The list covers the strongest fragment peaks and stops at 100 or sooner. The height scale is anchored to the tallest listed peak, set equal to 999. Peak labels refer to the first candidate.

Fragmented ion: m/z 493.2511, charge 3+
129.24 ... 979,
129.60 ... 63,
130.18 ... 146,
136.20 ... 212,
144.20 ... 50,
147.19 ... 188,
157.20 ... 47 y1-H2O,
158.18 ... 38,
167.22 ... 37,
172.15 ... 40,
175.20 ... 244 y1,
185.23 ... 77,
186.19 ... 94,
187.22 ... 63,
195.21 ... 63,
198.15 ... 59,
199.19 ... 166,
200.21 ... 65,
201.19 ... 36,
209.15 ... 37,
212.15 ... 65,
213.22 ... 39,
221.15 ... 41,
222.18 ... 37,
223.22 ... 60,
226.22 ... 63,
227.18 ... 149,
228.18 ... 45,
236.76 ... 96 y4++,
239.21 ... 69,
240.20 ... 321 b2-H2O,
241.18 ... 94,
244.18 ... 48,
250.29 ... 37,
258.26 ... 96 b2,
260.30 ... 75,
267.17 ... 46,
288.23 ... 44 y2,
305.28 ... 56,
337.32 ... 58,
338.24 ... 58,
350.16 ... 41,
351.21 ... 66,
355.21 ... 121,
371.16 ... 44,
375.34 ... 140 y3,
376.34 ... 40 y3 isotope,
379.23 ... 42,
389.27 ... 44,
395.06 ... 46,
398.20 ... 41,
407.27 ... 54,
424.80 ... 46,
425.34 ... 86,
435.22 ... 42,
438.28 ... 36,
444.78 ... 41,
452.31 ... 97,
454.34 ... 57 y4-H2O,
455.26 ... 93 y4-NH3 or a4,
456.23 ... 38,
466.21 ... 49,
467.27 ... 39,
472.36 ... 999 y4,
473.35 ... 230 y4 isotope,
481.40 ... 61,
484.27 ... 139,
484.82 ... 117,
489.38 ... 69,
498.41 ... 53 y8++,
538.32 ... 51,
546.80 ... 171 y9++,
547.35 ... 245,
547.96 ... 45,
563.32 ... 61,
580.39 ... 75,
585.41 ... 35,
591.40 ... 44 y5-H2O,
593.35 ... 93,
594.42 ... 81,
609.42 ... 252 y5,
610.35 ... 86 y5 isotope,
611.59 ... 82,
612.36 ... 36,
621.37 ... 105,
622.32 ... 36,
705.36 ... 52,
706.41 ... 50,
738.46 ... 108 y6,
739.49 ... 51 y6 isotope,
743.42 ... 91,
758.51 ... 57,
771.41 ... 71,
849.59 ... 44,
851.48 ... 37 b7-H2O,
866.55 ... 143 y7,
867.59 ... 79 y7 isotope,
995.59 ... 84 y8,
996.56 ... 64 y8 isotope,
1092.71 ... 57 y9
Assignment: EQKPEQEHPSLR, 0.99
Mods: none
Chemical formula: C62H100N20O22
Calculated monoisotopic mass: 1476.7321 Da
Matched intensity: 37%
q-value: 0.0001
Organism: Apis mellifera
Precursor neutral mass: 1476.731 Da

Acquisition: Sample: Apis mellifera. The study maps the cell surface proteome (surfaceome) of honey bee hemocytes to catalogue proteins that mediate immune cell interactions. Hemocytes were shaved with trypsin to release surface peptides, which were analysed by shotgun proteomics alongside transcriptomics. Experimental condition: material: hemocytes; extract: cell-surface tryptic shaving peptides. The enzyme used for digestion was trypsin. Mass spectrometer Orbitrap Exploris 240, fragmentation HCD. Low-resolution MS/MS; allow 0.5 m/z on fragment masses.